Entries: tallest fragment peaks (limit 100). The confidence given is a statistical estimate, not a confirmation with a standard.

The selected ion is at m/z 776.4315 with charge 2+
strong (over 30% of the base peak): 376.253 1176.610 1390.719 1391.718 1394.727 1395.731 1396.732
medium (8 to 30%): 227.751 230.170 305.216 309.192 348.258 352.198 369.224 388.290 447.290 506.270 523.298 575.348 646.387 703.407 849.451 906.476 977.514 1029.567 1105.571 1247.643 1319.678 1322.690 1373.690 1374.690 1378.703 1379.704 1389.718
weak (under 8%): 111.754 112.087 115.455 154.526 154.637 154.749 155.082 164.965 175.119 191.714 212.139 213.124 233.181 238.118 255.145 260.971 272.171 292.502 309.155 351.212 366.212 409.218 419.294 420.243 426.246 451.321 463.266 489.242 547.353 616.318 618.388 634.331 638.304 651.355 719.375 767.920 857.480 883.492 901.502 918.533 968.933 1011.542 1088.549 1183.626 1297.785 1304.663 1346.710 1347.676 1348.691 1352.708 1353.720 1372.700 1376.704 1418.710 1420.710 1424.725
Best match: (+304.21)-AAQAGPTQPGPPR
Estimated confidence: 99%
Other possibilities: nothing close
PTMs: a TMTpro tag on the N-terminus | Theoretical neutral mass: 1550.8490 Da | Intensity explained: 40% | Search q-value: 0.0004 | Organism: Homo sapiens | Observed mass: 1550.848 Da
Fragment matches:
- 175.12: y(1) +R
- 272.17: y(2) +P
- 369.22: y(3) +P
- 426.25: y(4) +G
- 523.30: y(5) +P
- 651.36: y(6) +Q
- 849.45: y(8) +PT
- 906.48: y(9) +G
- 977.51: y(10) +A
- 1105.57: y(11) +Q
- 1176.61: y(12) +A
- 376.25: b(1) +(+304.21)-A
- 447.29: b(2) +A
- 575.35: b(3) +Q
- 646.39: b(4) +A
- 703.41: b(5) +G
- 901.50: b(7) +PT
- 1029.57: b(8) +Q
- 1183.63: b(10) +PG
- 255.15: y(2)-NH3
- 351.21: y(3)-H2O
- 352.20: y(3)-NH3
- 409.22: y(4)-NH3
- 506.27: y(5)-NH3
- 634.33: y(6)-NH3
- 1088.55: y(11)-NH3
- 883.49: b(7)-H2O
- 1011.54: b(8)-H2O
- 348.26: a(1)
- 419.29: a(2)
- 547.35: a(3)
- 618.39: a(4)
- 767.92: p-NH3 2+
- 112.09: imm. R-NH3
- 305.22: cleaved tag

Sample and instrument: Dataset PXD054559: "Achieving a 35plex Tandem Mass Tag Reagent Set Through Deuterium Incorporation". The origin of the sample is Homo sapiens. Sample details: material: cells. The protein sample was treated with trypsin for digestion. Note that fragmentation was by HCD.